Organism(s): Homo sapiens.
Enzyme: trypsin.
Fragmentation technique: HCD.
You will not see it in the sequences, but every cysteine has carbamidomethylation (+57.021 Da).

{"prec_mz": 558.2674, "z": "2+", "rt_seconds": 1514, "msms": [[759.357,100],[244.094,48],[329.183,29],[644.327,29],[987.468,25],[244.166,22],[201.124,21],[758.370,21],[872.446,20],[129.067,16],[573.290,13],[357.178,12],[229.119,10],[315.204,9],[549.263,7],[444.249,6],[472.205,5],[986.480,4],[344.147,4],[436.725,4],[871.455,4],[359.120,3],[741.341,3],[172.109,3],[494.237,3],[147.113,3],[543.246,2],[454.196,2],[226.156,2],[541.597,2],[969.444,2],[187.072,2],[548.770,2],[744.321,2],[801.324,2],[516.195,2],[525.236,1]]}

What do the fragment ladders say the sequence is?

For the precursor at m/z 558.2674 in charge state 2+, the neutral mass is 1114.520 Da.

Stepping through the y ions from the C-terminus, beginning from water plus a proton (19.018):
y1 147.113: +128.095 = K
y2 244.166: +97.053 = P
y3 315.204: +71.038 = A
y4 444.249: +129.045 = E
y5 573.290: +129.041 = E
y6 644.327: +71.037 = A
y7 759.357: +115.030 = perhaps D
y8 872.446: +113.089 = L/I
y9 987.468: +115.022 = D
Step from the last y ion to MH+: 128.06 = a gap that fits Q, or A + G (order open)

Reading from the N-terminal end, the b series starts at a proton (1.007):
b 129.067: +128.060 = a gap that fits Q, or A + G (order open)
b 244.094: +115.027 = D
b 357.178: +113.084 = L/I
b 472.205: +115.027 = perhaps D
b 543.246: +71.041 = A
b 801.324: +258.078 = perhaps E + E
Last b ion to whole peptide (MH+, less water): 296.19 = an unread stretch

Putting the steps together: {128.060}DL{115.027}AEEAPK. This is not a full sequence. L = Leu or Ile.

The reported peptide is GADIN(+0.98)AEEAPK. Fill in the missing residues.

128.060 = GA (calculated 128.059)
115.027 = N(+0.98) (calculated 115.027)
The peptide's calculated mass is 1114.514 Da.

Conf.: 99%
Fragment ions: b2 = 129.067, y1 = 147.113, internal AD = 187.072, internal DI-CO = 201.124, y2-H2O = 226.156, internal DI = 229.119, b3 = 244.094, y2 = 244.166, y3 = 315.204, a4 = 329.183, internal DIN(+0.98) = 344.147, b4 = 357.178, y8^2+ = 436.725, y4 = 444.249, b5-H2O = 454.196, b5 = 472.205, y9^2+ = 494.237, b6-H2O = 525.236, b6 = 543.246, prec-H2O^2+ = 549.263, y5 = 573.290, y6 = 644.327, y7-H2O = 741.341, y7 = 759.357, b8 = 801.324, y8 = 872.446, y9 = 987.468